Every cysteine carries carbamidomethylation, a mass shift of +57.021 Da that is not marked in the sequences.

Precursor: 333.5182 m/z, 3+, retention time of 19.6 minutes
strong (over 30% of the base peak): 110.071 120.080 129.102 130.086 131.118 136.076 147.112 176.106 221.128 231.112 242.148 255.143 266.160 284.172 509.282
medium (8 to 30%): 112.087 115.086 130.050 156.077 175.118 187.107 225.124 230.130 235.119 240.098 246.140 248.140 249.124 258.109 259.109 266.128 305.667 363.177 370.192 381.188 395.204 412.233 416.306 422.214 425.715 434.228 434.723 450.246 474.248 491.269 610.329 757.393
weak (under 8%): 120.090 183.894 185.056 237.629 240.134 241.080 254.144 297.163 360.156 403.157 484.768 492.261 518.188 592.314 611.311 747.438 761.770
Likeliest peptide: LQFTPQHK
Confidence in the match: very strong
PTMs: none | Calculated monoisotopic mass: 997.5345 Da | Share of listed intensity explained: 63% | Bond coverage: 6 of 7 | Residues whose order the peaks leave open: L1-Q2
Annotation: [(147.112, "y1 +K"), (284.172, "y2 +H"), (412.233, "y3 +Q"), (509.282, "y4 +P"), (255.143, "y4^2+"), (610.329, "y5 +T"), (305.667, "y5^2+"), (757.393, "y6 +F"), (242.148, "b2 +LQ"), (129.102, "y1-H2O"), (130.086, "y1-NH3"), (266.160, "y2-H2O"), (395.204, "y3-NH3"), (491.269, "y4-H2O"), (492.261, "y4-NH3"), (592.314, "y5-H2O"), (370.192, "y6-H2O^2+"), (434.228, "y7-H2O^2+"), (434.723, "y7-NH3^2+"), (225.124, "b2-NH3"), (221.128, "int FT-CO"), (231.112, "int FT-H2O"), (249.124, "int FT"), (363.177, "int PQH"), (110.071, "imm. H"), (120.080, "imm. F")]

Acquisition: The study's record names Homo sapiens and Mus musculus. Sample details: strain: C57BL/6; material: cerebellum; genotype: wild type; extract: whole tissue lysate (8 M urea); method: Orbitrap Exploris 480. The peptides come from proteins digested with trypsin. How were the ions fragmented? By HCD.